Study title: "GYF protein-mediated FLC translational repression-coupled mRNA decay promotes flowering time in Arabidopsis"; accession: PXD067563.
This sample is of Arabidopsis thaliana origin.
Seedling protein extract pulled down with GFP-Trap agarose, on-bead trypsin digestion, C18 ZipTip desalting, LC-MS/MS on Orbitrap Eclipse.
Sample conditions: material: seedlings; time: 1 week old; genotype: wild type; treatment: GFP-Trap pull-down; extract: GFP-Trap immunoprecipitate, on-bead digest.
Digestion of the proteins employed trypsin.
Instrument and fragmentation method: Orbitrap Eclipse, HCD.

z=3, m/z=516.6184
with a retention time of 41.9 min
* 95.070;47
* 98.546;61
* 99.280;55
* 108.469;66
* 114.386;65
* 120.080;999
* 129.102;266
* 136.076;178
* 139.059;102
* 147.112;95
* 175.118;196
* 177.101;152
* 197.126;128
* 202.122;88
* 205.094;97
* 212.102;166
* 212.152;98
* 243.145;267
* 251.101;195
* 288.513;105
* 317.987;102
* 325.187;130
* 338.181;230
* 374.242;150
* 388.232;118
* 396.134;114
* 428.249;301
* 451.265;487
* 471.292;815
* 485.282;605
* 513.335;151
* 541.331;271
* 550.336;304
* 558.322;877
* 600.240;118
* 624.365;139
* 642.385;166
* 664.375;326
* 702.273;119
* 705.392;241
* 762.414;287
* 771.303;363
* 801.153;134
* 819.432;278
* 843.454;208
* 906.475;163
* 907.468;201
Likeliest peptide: KIGEITSGGFSPNLK - very strong, 99%
Mods: none
Calculated monoisotopic mass: 1546.8355 Da
Mass error: -1.4 ppm
Backbone bonds with an ion: 10 of 14
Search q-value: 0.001
Observed mass: 1546.833 Da
Termini: one end was not made by the enzyme
Peak annotations: 120.080 -> imm F; 558.322 -> y5; 471.292 -> y4; 428.249 -> b4; 762.414 -> y7; 819.432 -> y8; 541.331 -> b5; 129.102 -> y1-H2O; 705.392 -> y6; 843.454 -> b9; 212.102 -> PN internal; 642.385 -> b6; 906.475 -> y9; 513.335 -> a5; 374.242 -> y3; 624.365 -> b6-H2O; 325.187 -> PNL internal; 147.112 -> y1